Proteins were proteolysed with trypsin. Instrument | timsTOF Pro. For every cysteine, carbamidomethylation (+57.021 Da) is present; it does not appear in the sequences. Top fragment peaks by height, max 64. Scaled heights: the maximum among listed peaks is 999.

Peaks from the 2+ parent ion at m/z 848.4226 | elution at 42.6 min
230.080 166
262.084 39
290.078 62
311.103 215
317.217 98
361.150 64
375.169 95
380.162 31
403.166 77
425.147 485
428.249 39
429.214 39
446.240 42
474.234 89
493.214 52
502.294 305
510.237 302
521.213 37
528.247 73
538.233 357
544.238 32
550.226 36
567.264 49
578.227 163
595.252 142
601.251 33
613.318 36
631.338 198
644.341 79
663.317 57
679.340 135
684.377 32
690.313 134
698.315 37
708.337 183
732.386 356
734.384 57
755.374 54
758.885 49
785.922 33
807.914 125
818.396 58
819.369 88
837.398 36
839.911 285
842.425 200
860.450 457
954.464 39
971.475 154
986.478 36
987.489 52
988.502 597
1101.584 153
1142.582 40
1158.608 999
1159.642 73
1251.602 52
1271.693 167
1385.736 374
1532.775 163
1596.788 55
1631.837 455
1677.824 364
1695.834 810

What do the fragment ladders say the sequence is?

The 2+ precursor at m/z 848.4226 corresponds to a neutral mass of 1694.831 Da.

The y-ion series, read from the C-terminus, with a start of 19.018 (water plus a proton):
y 317.217: +298.199 = an open gap
y 502.294: +185.077 = a gap that could be A + N, or G + Q
y 631.338: +129.044 = E
y 732.386: +101.048 = T
y 860.450: +128.064 = Q
y 988.502: +128.052 = Q
y 1101.584: +113.082 = L/I
y 1158.608: +57.024 = G
y 1271.693: +113.085 = L/I
y 1385.736: +114.043 = N
y 1532.775: +147.039 = M(+15.99)
Subtracting the last y ion from MH+: 163.06 = Y

b ions read from the N-terminal end; the starting point is a proton (1.007):
b2 311.103: +310.096 = a gap that could be M(+15.99) + Y
b3 425.147: +114.044 = N
b4 538.233: +113.086 = L/I
b5 595.252: +57.019 = G
b6 708.337: +113.085 = L/I

What the steps support is YM[Oxidation]NLGLQQTE[185.077 Da][298.199 Da]; they leave the rest open. Each L may be isoleucine.

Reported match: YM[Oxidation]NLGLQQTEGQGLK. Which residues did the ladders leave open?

185.077: GQ, 185.080 by calculation
298.199: GLK, 298.200 by calculation
The whole peptide comes to 1694.830 Da, against 1694.831 measured.

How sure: almost certain
Ion assignments:
- int M[Oxidation]N, 262.08
- b2, 311.10
- y3, 317.22
- b3-CH4SO, 361.15
- int M[Oxidation]NL, 375.17
- b3, 425.15
- y4-NH3, 428.25
- b4-CH4SO, 474.23
- y5, 502.29
- a4, 510.24
- b4, 538.23
- b5-NH3, 578.23
- b5, 595.25
- y6, 631.34
- b6-CH4SO, 644.34
- b6, 708.34
- y7, 732.39
- b7-NH3, 819.37
- p-NH3++, 839.91
- y8-H2O, 842.43
- y8, 860.45
- y9-NH3, 971.48
- y9, 988.50
- y10, 1101.58
- y11, 1158.61
- y12, 1271.69
- y13, 1385.74
- y14, 1532.78
- p, 1695.83